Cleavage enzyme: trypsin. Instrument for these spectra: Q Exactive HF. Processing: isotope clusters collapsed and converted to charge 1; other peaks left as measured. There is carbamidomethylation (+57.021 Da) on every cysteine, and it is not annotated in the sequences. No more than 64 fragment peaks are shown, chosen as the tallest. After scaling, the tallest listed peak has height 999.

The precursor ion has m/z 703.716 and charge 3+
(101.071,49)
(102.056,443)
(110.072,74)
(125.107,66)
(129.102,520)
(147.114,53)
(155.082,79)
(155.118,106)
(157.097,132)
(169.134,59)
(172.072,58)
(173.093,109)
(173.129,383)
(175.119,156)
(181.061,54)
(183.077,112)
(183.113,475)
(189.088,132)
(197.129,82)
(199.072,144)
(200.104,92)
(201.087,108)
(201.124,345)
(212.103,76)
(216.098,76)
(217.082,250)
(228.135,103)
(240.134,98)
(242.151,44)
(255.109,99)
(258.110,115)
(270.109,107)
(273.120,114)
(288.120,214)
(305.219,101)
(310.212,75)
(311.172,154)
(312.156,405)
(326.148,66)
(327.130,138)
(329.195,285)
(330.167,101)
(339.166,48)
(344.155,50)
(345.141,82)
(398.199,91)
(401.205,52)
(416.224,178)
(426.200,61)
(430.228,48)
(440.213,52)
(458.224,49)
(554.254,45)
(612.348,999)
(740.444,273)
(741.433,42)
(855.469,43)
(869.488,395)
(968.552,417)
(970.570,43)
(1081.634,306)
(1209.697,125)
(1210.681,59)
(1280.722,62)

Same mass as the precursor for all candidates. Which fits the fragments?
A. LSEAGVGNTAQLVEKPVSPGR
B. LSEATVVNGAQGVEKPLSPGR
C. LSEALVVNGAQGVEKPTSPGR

LSEAGVGNTAQLVEKPVSPGR (A). Matching the b and y ions to the spectrum gives 14 for A, 6 for B and 6 for C.

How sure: 99%
Fragment assignments: 175.119 is y1, 329.195 is y3, 416.224 is y4, 612.348 is y6, 740.444 is y7, 869.488 is y8, 968.552 is y9, 1081.634 is y10, 1209.697 is y11, 1280.722 is y12, 201.124 is b2, 330.167 is b3, 401.205 is b4, 458.224 is b5, 200.104 is y4-17(2+), 183.113 is b2-18, 312.156 is b3-18, 440.213 is b5-18, 173.129 is a2, 430.228 is a5, 129.102 is GV-28 internal, 155.082 is PG internal, 157.097 is GV internal, 169.134 is PV-28 internal, 172.072 is GN internal, 173.093 is TA internal, 183.077 is EA-18 internal, 189.088 is SE-28 internal, 197.129 is PV internal, 199.072 is SE-18 internal, 201.087 is EA internal, 216.098 is NT internal, 217.082 is SE internal, 228.135 is AGV internal, 242.151 is QL internal, 255.109 is GNT-18 internal, 258.110 is EAG internal, 270.109 is SEA-18 internal, 273.120 is GNT internal, 288.120 is SEA internal, 344.155 is GNTA internal, 345.141 is SEAG internal, 101.071 is imm Q, 102.056 is imm E